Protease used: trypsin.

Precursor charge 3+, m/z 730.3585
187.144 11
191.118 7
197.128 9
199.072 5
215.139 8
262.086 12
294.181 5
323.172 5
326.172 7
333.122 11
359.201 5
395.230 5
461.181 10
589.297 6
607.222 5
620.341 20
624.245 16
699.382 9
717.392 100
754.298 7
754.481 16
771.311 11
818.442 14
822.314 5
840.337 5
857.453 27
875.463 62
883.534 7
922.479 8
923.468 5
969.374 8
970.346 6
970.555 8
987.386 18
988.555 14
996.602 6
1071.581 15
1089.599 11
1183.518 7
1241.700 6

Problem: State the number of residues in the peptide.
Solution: The peptide is 19 residues long.

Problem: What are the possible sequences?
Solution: M[Oxidation]NAQYFSEITLGTPPQTFK
Confidence: very high

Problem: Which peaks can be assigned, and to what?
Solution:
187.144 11 internal-IT-CO
191.118 7 unknown
197.128 9 internal-IT-H2O
199.072 5 unknown
215.139 8 internal-IT
262.086 12 b2
294.181 5 y2
323.172 5 internal-PPQ
326.172 7 unknown
333.122 11 b3
359.201 5 y6^2
395.230 5 y3
461.181 10 b4
589.297 6 unknown
607.222 5 b5-NH3
620.341 20 y5
624.245 16 b5
699.382 9 y6-H2O
717.392 100 y6
754.298 7 unknown
754.481 16 unknown
771.311 11 b6
818.442 14 y7
822.314 5 unknown
840.337 5 b7-H2O
857.453 27 y8-H2O
875.463 62 y8
883.534 7 unknown
922.479 8 unknown
923.468 5 unknown
969.374 8 b8-H2O
970.346 6 unknown
970.555 8 unknown
987.386 18 b8
988.555 14 y9
996.602 6 unknown
1071.581 15 y10-H2O
1089.599 11 y10
1183.518 7 b10-H2O
1241.700 6 unknown